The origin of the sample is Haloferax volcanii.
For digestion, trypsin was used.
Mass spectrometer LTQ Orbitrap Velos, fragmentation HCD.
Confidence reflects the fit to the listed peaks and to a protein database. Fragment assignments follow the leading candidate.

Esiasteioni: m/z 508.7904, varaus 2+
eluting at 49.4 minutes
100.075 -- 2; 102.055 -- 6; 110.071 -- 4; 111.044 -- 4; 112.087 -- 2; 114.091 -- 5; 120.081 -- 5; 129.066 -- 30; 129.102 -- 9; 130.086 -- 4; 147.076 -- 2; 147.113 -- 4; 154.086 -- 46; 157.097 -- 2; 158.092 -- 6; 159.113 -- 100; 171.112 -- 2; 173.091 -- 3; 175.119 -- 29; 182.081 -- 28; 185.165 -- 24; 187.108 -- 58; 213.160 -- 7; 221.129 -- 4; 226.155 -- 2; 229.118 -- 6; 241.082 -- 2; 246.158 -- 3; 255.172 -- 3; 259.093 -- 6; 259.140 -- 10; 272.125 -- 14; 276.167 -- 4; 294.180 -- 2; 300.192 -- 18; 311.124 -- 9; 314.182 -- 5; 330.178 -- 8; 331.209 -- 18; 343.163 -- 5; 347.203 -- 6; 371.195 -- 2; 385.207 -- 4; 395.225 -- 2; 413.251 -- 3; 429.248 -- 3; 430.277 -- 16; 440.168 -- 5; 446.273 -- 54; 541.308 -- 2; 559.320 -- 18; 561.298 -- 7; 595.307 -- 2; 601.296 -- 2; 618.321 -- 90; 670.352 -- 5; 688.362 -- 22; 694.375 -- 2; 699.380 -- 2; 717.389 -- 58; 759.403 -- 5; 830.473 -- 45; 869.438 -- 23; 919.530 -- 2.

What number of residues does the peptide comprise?
Number of residues: 10.

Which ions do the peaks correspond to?
- 175.119: y1 +R
- 276.167: y2 +T
- 347.203: y3 +A
- 446.273: y4 +V
- 561.298: y5 +D
- 618.321: y6 +G
- 717.389: y7 +V
- 830.473: y8 +L
- 187.108: b2 +SV
- 300.192: b3 +L
- 158.092: y1-NH3
- 259.140: y2-NH3
- 330.178: y3-NH3
- 429.248: y4-NH3
- 601.296: y6-NH3
- 699.380: y7-H2O
- 159.113: a2
- 129.102: VG-CO internal
- 157.097: VG internal
- 171.112: VA internal
- 173.091: AT internal
- 185.165: VL-CO internal
- 213.160: VL internal
- 272.125: VGD internal
- 343.163: GDVA internal
- 371.195: VGDV internal
- 385.207: LVGD internal
- 112.087: immonium R-NH3

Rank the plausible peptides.
SVLVGDVATR (secure)

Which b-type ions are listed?
b2 and b3.